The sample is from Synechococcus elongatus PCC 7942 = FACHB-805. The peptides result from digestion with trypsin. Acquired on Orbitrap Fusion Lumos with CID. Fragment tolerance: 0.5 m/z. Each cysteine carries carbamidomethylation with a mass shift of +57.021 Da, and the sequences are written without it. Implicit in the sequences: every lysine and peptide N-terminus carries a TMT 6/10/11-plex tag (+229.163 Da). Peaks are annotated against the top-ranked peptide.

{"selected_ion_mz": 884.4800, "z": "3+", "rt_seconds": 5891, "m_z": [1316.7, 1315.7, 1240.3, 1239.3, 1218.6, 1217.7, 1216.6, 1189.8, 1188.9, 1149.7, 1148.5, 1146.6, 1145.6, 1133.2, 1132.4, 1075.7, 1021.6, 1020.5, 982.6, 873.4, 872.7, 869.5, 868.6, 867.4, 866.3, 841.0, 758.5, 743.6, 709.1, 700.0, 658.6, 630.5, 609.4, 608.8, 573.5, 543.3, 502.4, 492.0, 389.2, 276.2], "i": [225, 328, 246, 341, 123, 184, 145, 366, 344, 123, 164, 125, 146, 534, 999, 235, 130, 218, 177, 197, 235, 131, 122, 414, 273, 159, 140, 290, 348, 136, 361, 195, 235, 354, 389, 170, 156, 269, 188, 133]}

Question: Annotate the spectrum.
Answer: 276.2 [y2 +TR] | 389.2 [y3 +L] | 502.4 [y4 +L] | 630.5 [y5 +Q] | 758.5 [y6 +Q] | 1020.5 [y8 +DF] | 1148.5 [y9 +Q] | 543.3 [b3 +ALE] | 869.5 [b6 +PTQ] | 982.6 [b7 +L] | 492.0 [b7(2+)] | 1145.6 [b8 +Y] | 573.5 [b8(2+)] | 1216.6 [b9 +A] | 608.8 [b9(2+)] | 1315.7 [b10 +V] | 658.6 [b10(2+)] | 709.1 [b11(2+) +T] | 1075.7 [b17(2+)] | 1132.4 [b18(2+) +L] | 1188.9 [b19(2+) +L] | 1239.3 [b20(2+) +T] | 700.0 [b11-18(2+)] | 743.6 [b12-18(2+)] | 1021.6 [y8 M+1] | 1146.6 [b8 M+1] | 1149.7 [y9 M+1] | 1316.7 [b10 M+1]

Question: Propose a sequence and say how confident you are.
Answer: ALEPTQLYAVTSQDFQQLLTR
ID confidence: 99%